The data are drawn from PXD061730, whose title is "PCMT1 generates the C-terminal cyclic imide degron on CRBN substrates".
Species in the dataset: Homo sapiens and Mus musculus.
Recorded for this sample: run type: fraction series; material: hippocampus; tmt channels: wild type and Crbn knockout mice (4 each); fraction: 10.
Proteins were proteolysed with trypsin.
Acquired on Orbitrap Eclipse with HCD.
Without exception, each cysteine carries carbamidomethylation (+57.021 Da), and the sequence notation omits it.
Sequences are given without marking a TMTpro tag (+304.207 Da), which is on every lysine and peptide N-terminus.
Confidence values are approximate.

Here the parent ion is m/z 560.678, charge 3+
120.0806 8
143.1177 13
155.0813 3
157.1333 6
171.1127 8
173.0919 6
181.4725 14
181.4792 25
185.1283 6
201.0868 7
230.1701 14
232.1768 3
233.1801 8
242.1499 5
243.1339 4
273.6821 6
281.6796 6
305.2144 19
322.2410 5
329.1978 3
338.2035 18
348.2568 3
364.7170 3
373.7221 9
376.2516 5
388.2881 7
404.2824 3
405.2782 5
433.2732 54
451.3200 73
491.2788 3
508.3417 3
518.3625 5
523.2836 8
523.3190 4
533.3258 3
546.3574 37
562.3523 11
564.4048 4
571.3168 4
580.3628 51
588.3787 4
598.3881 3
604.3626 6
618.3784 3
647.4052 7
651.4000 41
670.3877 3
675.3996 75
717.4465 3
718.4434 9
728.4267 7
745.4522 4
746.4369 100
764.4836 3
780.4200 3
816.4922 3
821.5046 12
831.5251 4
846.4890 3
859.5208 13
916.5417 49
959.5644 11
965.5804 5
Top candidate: QLEALGLAEK
ID confidence: firm, 99%
Modified residues: only the fixed ones
Chemical formula: C63[13C]14H132N14[15N]4O22
Calculated monoisotopic mass: 1679.0115 Da
Intensity explained: 75%
Stretches of unproven order: none
Ions assigned: y1 at 451.3200, y2 at 580.3628, y3 at 651.4000, y4 at 764.4836, y5 at 821.5046, b1 at 433.2732, b2 at 546.3574, b3 at 675.3996, b4 at 746.4369, b5 at 859.5208, b6 at 916.5417, y2-H2O at 562.3523, y2-H2O++ at 281.6796, b4-H2O at 728.4267, a1 at 405.2782, a2 at 518.3625, a3 at 647.4052, a4 at 718.4434, a5 at 831.5251, internal LG-CO at 143.1177, internal AL-CO at 157.1333, internal LG at 171.1127, internal EA-CO at 173.0919, internal AL at 185.1283, internal EA at 201.0868, internal ALG at 242.1499, internal LE at 243.1339, cleaved tag at 305.2144